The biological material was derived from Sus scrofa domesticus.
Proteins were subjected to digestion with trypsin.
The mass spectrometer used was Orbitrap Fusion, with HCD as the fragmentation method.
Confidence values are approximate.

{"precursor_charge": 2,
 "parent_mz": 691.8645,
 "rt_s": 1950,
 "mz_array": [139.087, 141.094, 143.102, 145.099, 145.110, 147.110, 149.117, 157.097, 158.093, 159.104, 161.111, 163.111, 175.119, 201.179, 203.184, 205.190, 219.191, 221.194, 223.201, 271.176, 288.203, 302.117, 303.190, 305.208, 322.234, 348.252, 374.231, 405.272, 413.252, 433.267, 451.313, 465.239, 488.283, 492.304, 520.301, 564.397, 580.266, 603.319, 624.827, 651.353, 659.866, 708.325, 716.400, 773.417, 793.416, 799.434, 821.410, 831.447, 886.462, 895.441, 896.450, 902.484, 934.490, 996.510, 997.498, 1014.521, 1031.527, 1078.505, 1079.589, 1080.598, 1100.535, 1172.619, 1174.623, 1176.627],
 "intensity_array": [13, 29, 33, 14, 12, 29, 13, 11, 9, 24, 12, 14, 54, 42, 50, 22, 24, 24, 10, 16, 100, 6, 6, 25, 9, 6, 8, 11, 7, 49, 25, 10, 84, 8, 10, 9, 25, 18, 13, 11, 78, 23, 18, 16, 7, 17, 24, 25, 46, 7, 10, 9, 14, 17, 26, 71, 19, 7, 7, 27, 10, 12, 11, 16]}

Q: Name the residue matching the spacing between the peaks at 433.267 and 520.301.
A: Gap of 87.034 observed, consistent with residue mass 87.032 for serine (S).

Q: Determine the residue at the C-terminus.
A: R = arginine.

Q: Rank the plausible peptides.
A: (itraq8)-QSM(ox)LDAEIR (confidence 99%)

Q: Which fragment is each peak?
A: 175.119 y1, 288.203 y2, 488.283 y4, 603.319 y5, 716.400 y6, 433.267 b1, 520.301 b2, 895.441 b5, 158.093 y1-NH3, 271.176 y2-NH3, 799.434 y7-CH4SO, 886.462 y8-CH4SO, 831.447 b5-CH4SO, 902.484 b6-CH4SO, 1031.527 b7-CH4SO, 1078.505 b7-NH3, 405.272 a1, 492.304 a2, 659.866 parent-CH4SO++

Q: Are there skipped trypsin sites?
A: None.